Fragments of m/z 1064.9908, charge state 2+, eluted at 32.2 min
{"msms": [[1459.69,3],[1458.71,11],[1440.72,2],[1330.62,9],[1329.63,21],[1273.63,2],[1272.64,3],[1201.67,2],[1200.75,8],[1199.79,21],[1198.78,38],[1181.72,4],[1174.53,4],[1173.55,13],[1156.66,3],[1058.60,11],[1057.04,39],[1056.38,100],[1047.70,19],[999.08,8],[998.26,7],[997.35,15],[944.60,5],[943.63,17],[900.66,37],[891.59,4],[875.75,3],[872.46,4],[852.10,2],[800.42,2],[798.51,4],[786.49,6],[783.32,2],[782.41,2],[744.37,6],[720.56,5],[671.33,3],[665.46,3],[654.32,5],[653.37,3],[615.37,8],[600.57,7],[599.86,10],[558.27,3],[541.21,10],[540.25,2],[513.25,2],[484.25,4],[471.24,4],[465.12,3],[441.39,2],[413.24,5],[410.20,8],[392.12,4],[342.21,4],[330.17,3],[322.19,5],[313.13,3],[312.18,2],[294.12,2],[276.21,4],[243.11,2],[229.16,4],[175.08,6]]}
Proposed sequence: QGGSPMIEGVDDAKEMAHTR (prob. 99%)
Modifications: none
Monoisotopic mass: 2127.9677 Da
Precursor mass error: -0.3 ppm
Explained intensity: 60%
Bond coverage: 17 of 19
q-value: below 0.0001
Protein's organism: Mus musculus
Measured neutral mass: 2127.967 Da
Residues whose order the peaks leave open: Q1-G3
Assigned peaks: 1056.38 -> p-H2O++; 900.66 -> y(16)++; 1329.63 -> y(12); 943.63 -> y(8); 1173.55 -> y(10); 1058.60 -> y(9); 1458.71 -> y(13); 541.21 -> b(6)-NH3; 1330.62 -> y(12) isotope; 410.20 -> b(5)-NH3; 615.37 -> y(5); 786.49 -> y(14)++; 744.37 -> y(6); 175.08 -> y(1); 413.24 -> y(3); 944.60 -> y(8) isotope; 654.32 -> b(7)-NH3; 1174.53 -> y(10) isotope; 872.46 -> y(7); 484.25 -> y(4); 276.21 -> y(2); 1272.64 -> y(11); 330.17 -> b(4); 1459.69 -> y(13) isotope; 558.27 -> b(6); 313.13 -> b(4)-NH3; 653.37 -> b(7)-H2O; 671.33 -> b(7); 665.46 -> y(12)++; 1440.72 -> y(13)-H2O; 852.10 -> y(15)++; 800.42 -> b(8); 783.32 -> b(8)-NH3; 540.25 -> b(6)-H2O; 243.11 -> b(3); 312.18 -> b(4)-H2O; 1273.63 -> y(11) isotope; 782.41 -> b(8)-H2O

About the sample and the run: Sample: Mus musculus. Experimental condition: strain: TX1072 female embryonic stem cell line or derived clone; material: embryonic stem cell nuclear extract; extract: anti-FLAG immunoprecipitation, on-bead digest. Digestion of the proteins employed trypsin. The instrument was Orbitrap Fusion, and the fragmentation method was HCD. MS2 resolution: low (0.5 m/z tolerance).